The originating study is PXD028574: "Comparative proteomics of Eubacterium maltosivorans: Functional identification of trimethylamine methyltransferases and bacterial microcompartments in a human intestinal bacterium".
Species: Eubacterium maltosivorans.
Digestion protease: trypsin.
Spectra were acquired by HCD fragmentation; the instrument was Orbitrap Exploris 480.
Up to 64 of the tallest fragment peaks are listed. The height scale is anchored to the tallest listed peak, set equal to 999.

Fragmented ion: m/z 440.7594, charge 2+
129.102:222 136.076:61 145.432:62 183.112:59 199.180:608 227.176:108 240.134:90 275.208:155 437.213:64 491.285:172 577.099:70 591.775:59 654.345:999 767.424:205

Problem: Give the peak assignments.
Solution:
275.208  y2
491.285  y4
654.345  y5
767.424  y6
227.176  b2
129.102  y1-18
199.180  a2
136.076  immonium Y

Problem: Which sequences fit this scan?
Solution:
  LIYSEKK, probability 98%

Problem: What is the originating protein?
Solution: 4Fe-4S dicluster domain-containing protein (CPZ25_017170, A0A4P9CDH4), residues 92 to 98.

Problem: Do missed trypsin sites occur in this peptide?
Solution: 1 in total, after K6.

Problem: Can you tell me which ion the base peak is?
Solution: The signal at m/z 654.345 corresponds to y5, namely the last 5 residues (YSEKK), charge 1+.

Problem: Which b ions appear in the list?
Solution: b2.